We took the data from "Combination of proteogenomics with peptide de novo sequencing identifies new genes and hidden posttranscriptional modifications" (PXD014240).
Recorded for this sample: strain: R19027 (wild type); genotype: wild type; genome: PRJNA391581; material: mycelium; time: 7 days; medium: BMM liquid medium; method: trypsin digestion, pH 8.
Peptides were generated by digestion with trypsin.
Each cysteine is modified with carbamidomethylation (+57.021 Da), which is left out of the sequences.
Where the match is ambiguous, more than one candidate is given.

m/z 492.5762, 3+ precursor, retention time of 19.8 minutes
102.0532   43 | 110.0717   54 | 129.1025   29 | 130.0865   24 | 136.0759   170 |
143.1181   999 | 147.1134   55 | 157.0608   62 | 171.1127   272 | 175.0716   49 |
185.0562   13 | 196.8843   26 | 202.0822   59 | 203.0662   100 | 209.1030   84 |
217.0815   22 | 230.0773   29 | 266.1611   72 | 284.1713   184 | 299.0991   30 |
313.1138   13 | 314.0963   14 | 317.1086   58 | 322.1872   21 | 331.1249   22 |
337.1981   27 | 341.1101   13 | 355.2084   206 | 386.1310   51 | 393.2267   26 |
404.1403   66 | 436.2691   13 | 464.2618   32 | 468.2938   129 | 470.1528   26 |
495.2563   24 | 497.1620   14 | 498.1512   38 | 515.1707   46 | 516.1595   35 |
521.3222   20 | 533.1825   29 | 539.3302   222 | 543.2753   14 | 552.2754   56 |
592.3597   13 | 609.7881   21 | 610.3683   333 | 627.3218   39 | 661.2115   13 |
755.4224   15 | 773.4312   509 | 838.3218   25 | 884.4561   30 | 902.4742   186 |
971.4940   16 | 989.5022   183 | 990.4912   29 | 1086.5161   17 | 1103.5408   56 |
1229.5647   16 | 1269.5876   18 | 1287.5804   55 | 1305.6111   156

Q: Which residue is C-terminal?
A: Lysine, K.

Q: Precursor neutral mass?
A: 1474.707 Da, from (m/z − 1.00728) × 3.

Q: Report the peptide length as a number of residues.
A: Length: 14 residues.

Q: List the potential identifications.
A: AVSDNSEYAAIAHK, 0.99

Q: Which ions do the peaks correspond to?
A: 143.1181 -> a2, 773.4312 -> y7, 610.3683 -> y6, 171.1127 -> b2, 539.3302 -> y5, 355.2084 -> y3, 902.4742 -> y8, 284.1713 -> y2, 989.5022 -> y9, 136.0759 -> immonium Y, 1305.6111 -> y12, 468.2938 -> y4, 203.0662 -> int SD, 209.1030 -> int AH, 266.1611 -> y2-H2O, 404.1403 -> int SDNS, 202.0822 -> int NS, 317.1086 -> int SDN, 552.2754 -> y10²⁺, 1103.5408 -> y10, 147.1134 -> y1, 110.0717 -> immonium H, 175.0716 -> int SD-CO, 299.0991 -> int SDN-H2O, 884.4561 -> y8-H2O, 129.1025 -> y1-H2O, 230.0773 -> int DN, 337.1981 -> y3-H2O, 393.2267 -> int AIAH, 495.2563 -> y9²⁺, 130.0865 -> y1-NH3, 331.1249 -> int NSE, 217.0815 -> int SE, 322.1872 -> int IAH, 609.7881 -> y11²⁺, 1086.5161 -> y10-NH3, 971.4940 -> y9-H2O, 543.2753 -> y10-H2O²⁺, 313.1138 -> int NSE-H2O, 185.0562 -> int SD-H2O